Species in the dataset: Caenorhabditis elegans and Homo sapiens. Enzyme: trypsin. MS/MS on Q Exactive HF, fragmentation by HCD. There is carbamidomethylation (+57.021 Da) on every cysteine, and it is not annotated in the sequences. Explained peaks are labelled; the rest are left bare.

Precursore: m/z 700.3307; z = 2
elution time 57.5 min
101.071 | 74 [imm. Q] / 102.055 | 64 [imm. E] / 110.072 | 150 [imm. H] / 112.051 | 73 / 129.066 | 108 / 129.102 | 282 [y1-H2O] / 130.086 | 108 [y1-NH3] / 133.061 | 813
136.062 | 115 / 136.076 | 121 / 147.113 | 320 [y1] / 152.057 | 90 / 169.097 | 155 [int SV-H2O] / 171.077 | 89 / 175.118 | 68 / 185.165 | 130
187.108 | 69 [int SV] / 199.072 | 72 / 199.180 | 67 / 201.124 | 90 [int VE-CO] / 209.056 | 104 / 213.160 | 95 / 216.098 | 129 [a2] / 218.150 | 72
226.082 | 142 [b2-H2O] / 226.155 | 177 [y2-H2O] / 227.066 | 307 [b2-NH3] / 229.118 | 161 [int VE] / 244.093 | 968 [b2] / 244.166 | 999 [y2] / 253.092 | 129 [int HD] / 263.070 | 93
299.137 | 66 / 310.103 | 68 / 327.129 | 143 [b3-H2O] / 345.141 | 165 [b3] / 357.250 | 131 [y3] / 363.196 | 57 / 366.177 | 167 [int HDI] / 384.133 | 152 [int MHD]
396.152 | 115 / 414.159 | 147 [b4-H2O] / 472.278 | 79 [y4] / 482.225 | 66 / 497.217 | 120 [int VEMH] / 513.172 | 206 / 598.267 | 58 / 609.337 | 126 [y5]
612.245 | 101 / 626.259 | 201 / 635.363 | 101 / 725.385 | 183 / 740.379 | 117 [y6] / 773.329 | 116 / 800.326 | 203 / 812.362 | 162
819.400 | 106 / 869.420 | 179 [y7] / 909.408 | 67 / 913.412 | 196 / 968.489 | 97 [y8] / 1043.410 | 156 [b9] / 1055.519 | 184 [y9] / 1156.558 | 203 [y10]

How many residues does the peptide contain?
12 residues in total.

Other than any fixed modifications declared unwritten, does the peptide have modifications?
Nope.

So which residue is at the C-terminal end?
K = lysine.

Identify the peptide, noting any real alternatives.
DQTSVEMHDIPK [secure]